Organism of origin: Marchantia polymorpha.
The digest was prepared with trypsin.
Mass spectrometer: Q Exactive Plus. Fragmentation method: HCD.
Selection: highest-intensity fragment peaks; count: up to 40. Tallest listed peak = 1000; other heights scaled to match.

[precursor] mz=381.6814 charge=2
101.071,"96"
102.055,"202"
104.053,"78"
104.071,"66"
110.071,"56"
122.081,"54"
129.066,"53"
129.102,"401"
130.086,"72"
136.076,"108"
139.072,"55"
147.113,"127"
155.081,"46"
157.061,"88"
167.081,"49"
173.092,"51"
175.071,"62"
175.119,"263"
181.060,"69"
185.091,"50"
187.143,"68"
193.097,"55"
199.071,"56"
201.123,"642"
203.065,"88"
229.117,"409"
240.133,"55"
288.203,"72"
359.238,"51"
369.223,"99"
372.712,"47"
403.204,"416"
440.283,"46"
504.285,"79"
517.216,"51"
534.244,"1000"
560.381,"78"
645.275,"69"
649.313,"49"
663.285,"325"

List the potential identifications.
VEMGGNR
Certainty: confident, 99%

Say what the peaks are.
534.244 (y5), 201.123 (a2), 403.204 (y4), 229.117 (b2), 663.285 (y6), 175.119 (y1), 102.055 (imm(E)), 104.053 (imm(M)), 645.275 (y6-H2O), 517.216 (y5-NH3)

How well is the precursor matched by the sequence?
From the calculated m/z, 381.6818, an error of -1.0 ppm follows.

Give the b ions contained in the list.
b2.